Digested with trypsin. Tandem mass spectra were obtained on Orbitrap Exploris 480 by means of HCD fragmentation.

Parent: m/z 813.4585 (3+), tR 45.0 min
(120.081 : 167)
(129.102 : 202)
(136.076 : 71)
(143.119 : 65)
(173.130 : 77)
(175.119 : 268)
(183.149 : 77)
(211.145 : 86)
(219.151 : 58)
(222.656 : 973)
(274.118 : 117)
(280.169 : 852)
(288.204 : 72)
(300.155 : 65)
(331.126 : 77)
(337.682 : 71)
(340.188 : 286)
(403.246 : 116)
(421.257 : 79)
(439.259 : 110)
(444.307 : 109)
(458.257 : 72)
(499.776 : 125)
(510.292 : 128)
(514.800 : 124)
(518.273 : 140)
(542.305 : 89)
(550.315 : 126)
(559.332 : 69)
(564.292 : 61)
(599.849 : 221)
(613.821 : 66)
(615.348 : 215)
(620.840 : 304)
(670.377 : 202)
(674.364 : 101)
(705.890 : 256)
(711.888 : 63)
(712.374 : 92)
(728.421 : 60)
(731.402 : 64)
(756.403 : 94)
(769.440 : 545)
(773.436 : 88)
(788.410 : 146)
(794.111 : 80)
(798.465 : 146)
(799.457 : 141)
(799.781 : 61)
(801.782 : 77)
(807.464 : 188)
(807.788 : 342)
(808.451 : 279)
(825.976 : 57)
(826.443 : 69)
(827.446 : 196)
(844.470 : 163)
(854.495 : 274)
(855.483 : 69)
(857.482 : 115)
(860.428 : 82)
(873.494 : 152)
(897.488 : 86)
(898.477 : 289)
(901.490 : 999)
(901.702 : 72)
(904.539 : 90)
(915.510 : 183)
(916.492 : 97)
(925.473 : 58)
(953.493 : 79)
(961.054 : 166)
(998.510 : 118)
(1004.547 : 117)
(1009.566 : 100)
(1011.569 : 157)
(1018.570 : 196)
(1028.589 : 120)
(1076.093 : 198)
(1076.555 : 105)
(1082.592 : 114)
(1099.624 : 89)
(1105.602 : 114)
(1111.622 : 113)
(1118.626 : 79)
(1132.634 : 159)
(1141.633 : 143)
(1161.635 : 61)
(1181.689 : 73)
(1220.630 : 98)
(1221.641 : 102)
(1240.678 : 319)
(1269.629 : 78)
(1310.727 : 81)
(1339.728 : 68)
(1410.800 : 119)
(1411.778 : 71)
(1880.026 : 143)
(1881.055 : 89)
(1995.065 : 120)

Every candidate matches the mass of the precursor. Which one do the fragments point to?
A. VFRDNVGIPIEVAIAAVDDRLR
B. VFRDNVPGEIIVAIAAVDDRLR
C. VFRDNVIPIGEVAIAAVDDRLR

It's A: VFRDNVGIPIEVAIAAVDDRLR.

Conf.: very strong
Matched peaks: 120.081 is immonium F, 175.119 is y1, 183.149 is internal IP-CO, 211.145 is internal IP, 219.151 is a2, 222.656 is y3^2, 280.169 is y4^2, 288.204 is y2, 300.155 is internal EVA, 337.682 is y5^2, 340.188 is internal PIE, 403.246 is b3, 439.259 is internal PIEV, 444.307 is y3, 458.257 is y8^2, 499.776 is b9^2, 510.292 is internal PIEVA, 514.800 is y9^2, 518.273 is b4, 542.305 is y4-NH3, 550.315 is y10^2, 559.332 is y4, 599.849 is y11^2, 620.840 is b11^2, 670.377 is b12^2, 674.364 is y5, 705.890 is b13^2, 756.403 is y6-NH3, 769.440 is y14^2, 773.436 is y6, 788.410 is b7, 807.464 is prec-H2O^3, 807.788 is prec-NH3^3, 825.976 is y15^2, 826.443 is y7-H2O, 827.446 is y7-NH3, 844.470 is y7, 854.495 is y16^2, 873.494 is a8, 897.488 is y8-H2O, 898.477 is y8-NH3, 901.490 is b8, 915.510 is y8, 961.054 is y18^2, 1009.566 is y19-H2O^2, 1011.569 is y9-NH3, 1018.570 is y19^2, 1028.589 is y9, 1076.093 is b20^2, 1082.592 is y10-NH3, 1099.624 is y10, 1111.622 is b10, 1132.634 is b21^2, 1161.635 is y21-NH3^2, 1240.678 is b11, 1310.727 is y12-NH3, 1339.728 is b12, 1410.800 is b13, 1880.026 is b18, 1995.065 is b19